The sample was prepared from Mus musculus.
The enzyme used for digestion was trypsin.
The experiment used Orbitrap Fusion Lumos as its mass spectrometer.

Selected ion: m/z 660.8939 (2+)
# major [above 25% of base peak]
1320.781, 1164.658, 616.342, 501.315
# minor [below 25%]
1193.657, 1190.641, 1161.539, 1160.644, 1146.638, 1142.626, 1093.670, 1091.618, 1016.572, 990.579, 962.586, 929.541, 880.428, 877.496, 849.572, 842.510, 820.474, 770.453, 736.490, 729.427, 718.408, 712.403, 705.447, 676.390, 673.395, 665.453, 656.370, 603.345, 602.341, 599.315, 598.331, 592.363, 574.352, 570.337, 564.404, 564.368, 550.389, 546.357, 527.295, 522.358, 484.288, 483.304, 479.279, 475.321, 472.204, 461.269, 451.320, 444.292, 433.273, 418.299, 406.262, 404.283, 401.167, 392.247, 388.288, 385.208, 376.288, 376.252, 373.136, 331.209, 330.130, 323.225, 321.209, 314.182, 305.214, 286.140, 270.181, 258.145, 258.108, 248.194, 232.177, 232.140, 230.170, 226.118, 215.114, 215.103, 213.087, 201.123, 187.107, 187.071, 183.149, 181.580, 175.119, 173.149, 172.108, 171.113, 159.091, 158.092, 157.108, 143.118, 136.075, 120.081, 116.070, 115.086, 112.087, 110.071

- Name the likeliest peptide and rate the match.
  [+304.2071]-SSLIN[+0.9840]GLVGR
P(correct): 99%
Also possible: none

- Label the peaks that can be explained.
  imm R-NH3	112.087
GL-CO internal	143.118
y1-H2O	157.108
y1-NH3	158.092
GL internal	171.113
y1	175.119
SL internal	201.123
y2-NH3	215.114
y2	232.140
GLV internal	270.181
IN[+0.9840]G internal	286.140
tag ion	305.214
y3-NH3	314.182
y3	331.209
N[+0.9840]GLV internal	385.208
b1	392.247
y4	444.292
b2-H2O	461.269
b2	479.279
y5-NH3	484.288
y5	501.315
a3	564.368
b3-H2O	574.352
b3	592.363
y6-NH3	599.315
y6	616.342
b4	705.447
y7-NH3	712.403
y7	729.427
b5	820.474
y8	842.510
b6	877.496
y9	929.541
a7	962.586
b7	990.579
precursor	1320.781